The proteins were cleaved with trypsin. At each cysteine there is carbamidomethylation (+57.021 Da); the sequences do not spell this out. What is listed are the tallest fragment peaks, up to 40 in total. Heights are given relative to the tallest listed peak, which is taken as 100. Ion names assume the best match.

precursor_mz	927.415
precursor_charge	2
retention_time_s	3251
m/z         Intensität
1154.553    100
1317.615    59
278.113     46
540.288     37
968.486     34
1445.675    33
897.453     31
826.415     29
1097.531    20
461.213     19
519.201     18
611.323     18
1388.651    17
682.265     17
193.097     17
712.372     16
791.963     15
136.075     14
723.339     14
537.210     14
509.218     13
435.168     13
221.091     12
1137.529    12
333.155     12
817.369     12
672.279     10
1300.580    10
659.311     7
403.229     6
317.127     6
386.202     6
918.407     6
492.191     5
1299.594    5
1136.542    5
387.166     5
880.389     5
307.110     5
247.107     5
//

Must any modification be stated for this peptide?
No modification to report.

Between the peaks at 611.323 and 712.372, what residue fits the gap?
Gap 101.049: threonine (T), residue mass 101.048.

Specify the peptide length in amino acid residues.
Residue count: 17.

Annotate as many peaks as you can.
136.075: immonium Y
193.097: a2
221.091: b2
317.127: int. MGQ
386.202: y3-17
403.229: y3
509.218: a5
519.201: b5-18
537.210: b5
540.288: y4
611.323: y5
659.311: y12(2+)
682.265: b6-18
712.372: y6
723.339: y13(2+)
817.369: y15(2+)
826.415: y7
897.453: y8
918.407: precursor-18(2+)
968.486: y9
1097.531: y10
1136.542: y11-18
1137.529: y11-17
1154.553: y11
1299.594: y12-18
1300.580: y12-17
1317.615: y12
1445.675: y13

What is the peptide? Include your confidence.
- YGMGQYGEAANTAHQQK [98%]